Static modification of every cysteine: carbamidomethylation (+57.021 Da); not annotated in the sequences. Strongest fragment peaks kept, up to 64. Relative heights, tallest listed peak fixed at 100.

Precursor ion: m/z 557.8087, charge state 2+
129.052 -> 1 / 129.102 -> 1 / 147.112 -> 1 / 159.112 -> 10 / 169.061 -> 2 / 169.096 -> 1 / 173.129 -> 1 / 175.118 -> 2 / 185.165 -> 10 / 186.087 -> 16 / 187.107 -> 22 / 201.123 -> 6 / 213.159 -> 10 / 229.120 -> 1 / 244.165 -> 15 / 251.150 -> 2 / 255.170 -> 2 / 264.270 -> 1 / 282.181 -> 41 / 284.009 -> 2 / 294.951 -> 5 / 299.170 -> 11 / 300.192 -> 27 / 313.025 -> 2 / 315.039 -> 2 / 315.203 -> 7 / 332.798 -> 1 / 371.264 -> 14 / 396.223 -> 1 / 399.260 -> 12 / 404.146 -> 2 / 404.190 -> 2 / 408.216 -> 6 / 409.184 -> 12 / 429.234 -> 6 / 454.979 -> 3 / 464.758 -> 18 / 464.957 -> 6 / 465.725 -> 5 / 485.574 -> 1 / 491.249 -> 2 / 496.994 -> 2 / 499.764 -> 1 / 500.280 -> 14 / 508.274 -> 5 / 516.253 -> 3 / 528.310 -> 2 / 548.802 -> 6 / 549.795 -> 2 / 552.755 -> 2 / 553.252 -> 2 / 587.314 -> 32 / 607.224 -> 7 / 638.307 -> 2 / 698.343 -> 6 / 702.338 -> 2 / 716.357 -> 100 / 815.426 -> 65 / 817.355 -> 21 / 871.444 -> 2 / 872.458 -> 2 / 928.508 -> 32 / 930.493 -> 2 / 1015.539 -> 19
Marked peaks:
147.112,y1 +K
244.165,y2 +P
315.203,y3 +A
500.280,y5 +GQ
587.314,y6 +S
716.357,y7 +E
815.426,y8 +V
408.216,y8^2
928.508,y9 +L
464.758,y9^2
1015.539,y10 +S
508.274,y10^2
187.107,b2 +VS
300.192,b3 +L
399.260,b4 +V
871.444,b9
129.102,y1-H2O
698.343,y7-H2O
499.764,y10-NH3^2
169.096,b2-H2O
282.181,b3-H2O
159.112,a2
371.264,a4
548.802,precursor-H2O^2
173.129,int(SL-CO)
185.165,int(LV-CO)
186.087,int(GQ)
201.123,int(SL)
213.159,int(LV)
229.120,int(VE)
429.234,int(SLVE)
Likeliest peptide: VSLVESGQAPK
Posterior probability: 99%
Modified residues: none | Elemental formula: C48H83N13O17 | Precursor mass error: -0.1 ppm | Share of listed intensity explained: 82% | Order not fixed by the main ion series: G7-Q8

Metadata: Sample: Homo sapiens. Fragmentation was carried out by HCD.